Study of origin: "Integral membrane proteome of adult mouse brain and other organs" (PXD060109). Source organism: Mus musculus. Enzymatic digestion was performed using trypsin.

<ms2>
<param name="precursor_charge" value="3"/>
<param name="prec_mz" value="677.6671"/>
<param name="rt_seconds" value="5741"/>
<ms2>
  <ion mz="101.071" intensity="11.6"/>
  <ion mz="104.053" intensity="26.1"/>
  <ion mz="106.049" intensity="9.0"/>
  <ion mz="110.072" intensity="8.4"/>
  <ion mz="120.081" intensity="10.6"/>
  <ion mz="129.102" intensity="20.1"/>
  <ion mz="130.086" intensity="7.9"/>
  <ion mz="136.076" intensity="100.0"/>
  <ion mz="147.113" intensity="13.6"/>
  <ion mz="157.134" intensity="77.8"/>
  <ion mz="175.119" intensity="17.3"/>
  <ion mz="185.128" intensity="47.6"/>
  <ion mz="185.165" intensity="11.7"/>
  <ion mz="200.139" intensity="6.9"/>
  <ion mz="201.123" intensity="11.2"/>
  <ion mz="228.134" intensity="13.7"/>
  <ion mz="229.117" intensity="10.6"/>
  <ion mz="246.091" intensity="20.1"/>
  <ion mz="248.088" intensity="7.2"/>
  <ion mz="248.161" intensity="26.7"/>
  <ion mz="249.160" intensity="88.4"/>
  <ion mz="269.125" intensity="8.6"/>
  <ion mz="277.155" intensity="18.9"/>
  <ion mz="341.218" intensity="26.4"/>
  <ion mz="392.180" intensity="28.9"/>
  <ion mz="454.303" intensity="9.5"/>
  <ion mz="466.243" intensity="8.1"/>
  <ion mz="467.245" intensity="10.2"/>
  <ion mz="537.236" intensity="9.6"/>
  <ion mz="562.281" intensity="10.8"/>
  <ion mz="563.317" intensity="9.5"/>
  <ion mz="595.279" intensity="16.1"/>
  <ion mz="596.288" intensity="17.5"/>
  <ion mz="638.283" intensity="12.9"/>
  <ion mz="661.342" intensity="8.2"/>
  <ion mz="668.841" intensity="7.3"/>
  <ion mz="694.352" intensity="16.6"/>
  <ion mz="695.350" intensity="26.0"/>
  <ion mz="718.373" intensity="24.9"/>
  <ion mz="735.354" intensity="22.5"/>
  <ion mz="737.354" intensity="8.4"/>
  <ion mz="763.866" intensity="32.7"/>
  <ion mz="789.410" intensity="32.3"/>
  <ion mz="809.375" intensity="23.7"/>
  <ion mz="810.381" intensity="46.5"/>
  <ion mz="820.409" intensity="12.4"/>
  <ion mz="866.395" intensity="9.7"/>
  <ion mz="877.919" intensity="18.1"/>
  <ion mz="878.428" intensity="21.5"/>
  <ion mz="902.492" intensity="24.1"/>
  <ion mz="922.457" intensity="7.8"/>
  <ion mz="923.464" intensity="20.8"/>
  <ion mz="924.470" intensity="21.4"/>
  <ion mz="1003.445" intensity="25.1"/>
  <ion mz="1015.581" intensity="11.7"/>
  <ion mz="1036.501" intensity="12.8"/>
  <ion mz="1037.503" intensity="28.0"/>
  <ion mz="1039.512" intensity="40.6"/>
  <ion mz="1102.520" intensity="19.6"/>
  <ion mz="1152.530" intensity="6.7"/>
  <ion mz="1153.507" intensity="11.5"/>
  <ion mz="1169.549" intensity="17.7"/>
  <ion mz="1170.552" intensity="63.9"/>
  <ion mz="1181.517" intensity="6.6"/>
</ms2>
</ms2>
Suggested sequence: YIDLGPNGVVHEVTC(+71.04)DTK
Chance of being right: 0.75
Measured neutral mass: 2029.979 Da
Peak labels: 136.076 is immonium Y | 249.160 is a2 | 763.866 is y14²⁺ | 392.180 is b3 | 248.161 is y2 | 1003.445 is y8 | 735.354 is y13²⁺ | 878.428 is y16²⁺ M+1 | 129.102 is y1-H2O | 1102.520 is y9 | 277.155 is b2 | 877.919 is y16²⁺ | 147.113 is y1 | 638.283 is y5 | 820.409 is y15²⁺ | 562.281 is b5 | 866.395 is y7 | 537.236 is y4 | 269.125 is y4²⁺ | 737.354 is y6 | 110.072 is immonium H | 130.086 is y1-NH3